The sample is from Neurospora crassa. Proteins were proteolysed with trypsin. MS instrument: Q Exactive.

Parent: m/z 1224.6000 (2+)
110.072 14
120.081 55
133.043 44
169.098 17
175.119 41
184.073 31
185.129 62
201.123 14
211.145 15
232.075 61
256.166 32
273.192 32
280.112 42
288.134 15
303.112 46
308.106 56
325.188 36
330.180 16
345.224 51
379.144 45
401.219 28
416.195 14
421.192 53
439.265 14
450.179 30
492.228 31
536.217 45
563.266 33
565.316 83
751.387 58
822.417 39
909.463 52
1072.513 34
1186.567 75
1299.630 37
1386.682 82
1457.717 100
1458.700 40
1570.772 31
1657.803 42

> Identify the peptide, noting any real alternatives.
LAAC[+57.0215]FLDSLASLNYSAWGYGLR
Conf.: 99%

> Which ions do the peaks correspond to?
120.081 [immonium F], 133.043 [immonium C(cam)], 175.119 [y1], 185.129 [b2], 201.123 [SL internal], 232.075 [AC[+57.0215] internal], 256.166 [b3], 280.112 [C[+57.0215]F-CO internal], 303.112 [AAC[+57.0215] internal], 308.106 [C[+57.0215]F internal], 345.224 [y3], 379.144 [AC[+57.0215]F internal], 416.195 [b4], 421.192 [C[+57.0215]FL internal], 450.179 [AAC[+57.0215]F internal], 492.228 [AC[+57.0215]FL internal], 536.217 [C[+57.0215]FLD internal], 563.266 [b5], 565.316 [y5], 751.387 [y6], 822.417 [y7], 909.463 [y8], 1072.513 [y9], 1186.567 [y10], 1299.630 [y11], 1386.682 [y12], 1457.717 [y13]

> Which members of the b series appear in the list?
b2, b3, b4 and b5.

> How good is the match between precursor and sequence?
From the calculated m/z, 1224.6045, an error of -3.6 ppm follows.

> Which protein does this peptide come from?
Alpha-1,4 glucan phosphorylase (NCU07027, Q7S9A9), residues 192 to 213.